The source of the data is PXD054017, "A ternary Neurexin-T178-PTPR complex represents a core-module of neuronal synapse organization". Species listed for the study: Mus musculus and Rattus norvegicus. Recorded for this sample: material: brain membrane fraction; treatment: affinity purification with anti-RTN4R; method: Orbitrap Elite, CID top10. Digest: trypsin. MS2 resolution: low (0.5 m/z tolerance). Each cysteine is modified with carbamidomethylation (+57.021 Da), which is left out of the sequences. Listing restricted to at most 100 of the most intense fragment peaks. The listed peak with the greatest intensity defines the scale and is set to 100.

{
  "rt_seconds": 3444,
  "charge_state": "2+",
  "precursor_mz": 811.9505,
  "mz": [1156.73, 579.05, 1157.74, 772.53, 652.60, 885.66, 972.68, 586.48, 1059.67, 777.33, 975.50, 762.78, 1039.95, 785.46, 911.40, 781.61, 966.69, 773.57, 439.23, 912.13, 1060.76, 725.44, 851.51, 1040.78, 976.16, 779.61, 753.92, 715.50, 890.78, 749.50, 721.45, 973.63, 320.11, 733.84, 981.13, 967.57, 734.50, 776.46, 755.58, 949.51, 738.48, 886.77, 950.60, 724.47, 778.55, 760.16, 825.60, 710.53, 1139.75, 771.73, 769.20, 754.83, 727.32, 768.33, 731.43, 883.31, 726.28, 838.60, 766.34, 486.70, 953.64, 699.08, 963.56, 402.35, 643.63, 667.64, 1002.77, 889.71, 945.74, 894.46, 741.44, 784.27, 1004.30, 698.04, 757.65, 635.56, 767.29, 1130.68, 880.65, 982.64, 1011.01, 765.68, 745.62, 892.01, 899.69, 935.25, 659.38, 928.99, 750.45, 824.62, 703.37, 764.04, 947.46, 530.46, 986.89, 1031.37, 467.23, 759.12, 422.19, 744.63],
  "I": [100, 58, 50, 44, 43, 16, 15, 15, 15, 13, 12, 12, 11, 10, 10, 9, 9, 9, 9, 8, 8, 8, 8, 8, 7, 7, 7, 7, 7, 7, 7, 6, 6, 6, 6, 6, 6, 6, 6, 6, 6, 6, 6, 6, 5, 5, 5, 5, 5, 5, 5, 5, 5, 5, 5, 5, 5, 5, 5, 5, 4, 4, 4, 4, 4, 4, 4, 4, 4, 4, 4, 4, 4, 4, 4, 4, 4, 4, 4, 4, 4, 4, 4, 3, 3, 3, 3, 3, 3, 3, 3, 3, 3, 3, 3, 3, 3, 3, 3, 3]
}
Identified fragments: 1156.73 = y11 | 579.05 = y11^2+ | 1157.74 = y11 M+1 | 772.53 = y7 | 652.60 = y12^2+ | 885.66 = y8 | 972.68 = y9 | 586.48 = y5 | 1059.67 = y10 | 762.78 = y14^2+ | 773.57 = y7 M+1 | 439.23 = a4 | 1060.76 = y10 M+1 | 851.51 = b8 | 715.50 = y6 | 973.63 = y9 M+1 | 738.48 = b7 | 886.77 = y8 M+1 | 1139.75 = y11-NH3 | 402.35 = y3 | 467.23 = b4
Peptide call: VGYFPSSLGEAIVKR
Confidence in the match: 0.99
Modifications: none
Molecular formula: C75H119N19O21
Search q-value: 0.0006
Measured neutral mass: 1621.886 Da
Order taken from the database: G2-Y3, A11-I12, V13-R15